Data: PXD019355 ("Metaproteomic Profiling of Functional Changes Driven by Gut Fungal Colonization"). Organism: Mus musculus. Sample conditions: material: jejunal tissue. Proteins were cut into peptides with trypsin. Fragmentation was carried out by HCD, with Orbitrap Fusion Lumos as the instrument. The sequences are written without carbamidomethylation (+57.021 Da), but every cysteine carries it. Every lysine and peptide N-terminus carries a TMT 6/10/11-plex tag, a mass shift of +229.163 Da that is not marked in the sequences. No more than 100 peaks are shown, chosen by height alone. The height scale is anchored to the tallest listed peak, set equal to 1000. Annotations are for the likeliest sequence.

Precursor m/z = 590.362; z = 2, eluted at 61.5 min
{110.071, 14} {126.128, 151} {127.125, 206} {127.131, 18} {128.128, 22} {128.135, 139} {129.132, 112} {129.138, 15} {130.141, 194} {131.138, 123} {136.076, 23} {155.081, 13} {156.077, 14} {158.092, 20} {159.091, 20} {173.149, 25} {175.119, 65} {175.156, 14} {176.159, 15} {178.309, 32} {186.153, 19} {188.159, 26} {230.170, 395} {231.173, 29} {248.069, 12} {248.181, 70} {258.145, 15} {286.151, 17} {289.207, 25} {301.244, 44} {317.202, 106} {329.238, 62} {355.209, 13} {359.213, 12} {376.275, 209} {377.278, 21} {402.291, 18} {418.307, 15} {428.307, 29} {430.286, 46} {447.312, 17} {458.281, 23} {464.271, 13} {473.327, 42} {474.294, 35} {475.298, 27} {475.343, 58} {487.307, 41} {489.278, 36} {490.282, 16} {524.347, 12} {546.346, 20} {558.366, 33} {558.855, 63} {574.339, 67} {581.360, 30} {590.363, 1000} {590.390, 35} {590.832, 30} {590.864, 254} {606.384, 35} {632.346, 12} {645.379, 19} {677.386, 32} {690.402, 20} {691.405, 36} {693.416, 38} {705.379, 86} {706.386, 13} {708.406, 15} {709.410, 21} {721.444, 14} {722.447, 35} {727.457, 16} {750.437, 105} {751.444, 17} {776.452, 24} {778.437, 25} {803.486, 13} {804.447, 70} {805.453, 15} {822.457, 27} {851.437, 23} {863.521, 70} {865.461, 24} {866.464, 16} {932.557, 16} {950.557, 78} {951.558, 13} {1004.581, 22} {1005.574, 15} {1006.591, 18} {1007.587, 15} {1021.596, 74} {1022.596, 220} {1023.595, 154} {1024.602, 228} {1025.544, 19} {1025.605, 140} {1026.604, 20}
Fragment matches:
- 376.28: y1
- 475.34: y2
- 606.38: y3
- 693.42: y4
- 750.44: y5
- 863.52: y6
- 317.20: b1
- 430.29: b2
- 487.31: b3
- 574.34: b4
- 705.38: b5
- 804.45: b6
- 289.21: a1
- 402.29: a2
- 546.35: a4
- 677.39: a5
- 776.45: a6
- 581.36: p-18(2+)
- 590.36: p(2+)
- 258.15: int(LGS)
- 230.17: whole tag
- 126.13: reporter
- 127.13: reporter
- 127.13: reporter
- 128.13: reporter
- 128.14: reporter
- 129.13: reporter
- 129.14: reporter
- 130.14: reporter
- 131.14: reporter
- 231.17: whole tag isotope
- 377.28: y1 isotope
- 590.86: p(2+) isotope
- 706.39: b5 isotope
- 751.44: y5 isotope
- 805.45: b6 isotope
First choice: SLGSMVK, very strong
Modified residues: only the fixed ones; Bond coverage: 6 of 6; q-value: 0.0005; Measured neutral mass: 1178.709 Da; Peptide ends: one end was not made by the enzyme